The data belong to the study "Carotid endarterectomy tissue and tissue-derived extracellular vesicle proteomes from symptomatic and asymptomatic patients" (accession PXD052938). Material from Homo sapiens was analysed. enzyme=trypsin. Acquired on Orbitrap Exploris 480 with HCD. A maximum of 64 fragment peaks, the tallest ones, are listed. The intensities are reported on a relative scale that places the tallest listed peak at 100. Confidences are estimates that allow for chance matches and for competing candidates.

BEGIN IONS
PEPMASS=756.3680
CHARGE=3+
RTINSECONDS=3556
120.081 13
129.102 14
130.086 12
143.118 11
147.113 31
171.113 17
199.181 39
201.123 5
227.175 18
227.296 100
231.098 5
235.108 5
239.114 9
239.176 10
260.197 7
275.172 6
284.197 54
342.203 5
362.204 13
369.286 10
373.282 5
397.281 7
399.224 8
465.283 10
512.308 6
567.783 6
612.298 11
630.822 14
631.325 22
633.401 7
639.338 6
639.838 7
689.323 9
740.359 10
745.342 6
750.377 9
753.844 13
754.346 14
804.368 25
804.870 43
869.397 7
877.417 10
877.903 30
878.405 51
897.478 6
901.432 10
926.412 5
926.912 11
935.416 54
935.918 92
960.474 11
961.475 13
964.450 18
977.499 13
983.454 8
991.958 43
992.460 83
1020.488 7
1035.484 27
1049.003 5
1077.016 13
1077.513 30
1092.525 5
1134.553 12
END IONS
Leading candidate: LGILDFTEQDVASHQSYSQK with an M+1 precursor (strong)
Modified residues: none
Elemental formula: C99H152N26O35
Calculated monoisotopic mass: 2265.0913 Da
Explained intensity: 76%
Backbone bonds with an ion: 17 of 19
Protein: Hematopoietic progenitor cell antigen CD34 (CD34, P28906)
Assigned peaks:
147.113 → y1 +K
275.172 → y2 +Q
362.204 → y3 +S
612.298 → y5 +SY
740.359 → y6 +Q
877.417 → y7 +H
964.450 → y8 +S
1035.484 → y9 +A
1134.553 → y10 +V
567.783 → y10²⁺
689.323 → y12²⁺ +QD
753.844 → y13²⁺ +E
804.368 → y14²⁺ +T
877.903 → y15²⁺ +F
935.416 → y16²⁺ +D
991.958 → y17²⁺ +L
1077.016 → y19²⁺ +GI
171.113 → b2 +LG
284.197 → b3 +I
397.281 → b4 +L
512.308 → b5 +D
129.102 → y1-H2O
130.086 → y1-NH3
869.397 → y15-NH3²⁺
926.412 → y16-H2O²⁺
926.912 → y16-NH3²⁺
983.454 → y17-NH3²⁺
143.118 → a2
369.286 → a4
199.181 → internal-IL-CO
227.175 → internal-IL
231.098 → internal-TE
342.203 → internal-ILD
399.224 → internal-GILD
120.081 → imm. F
754.346 → y13²⁺ 13C
804.870 → y14²⁺ 13C
878.405 → y15²⁺ 13C
935.918 → y16²⁺ 13C
992.460 → y17²⁺ 13C
1077.513 → y19²⁺ 13C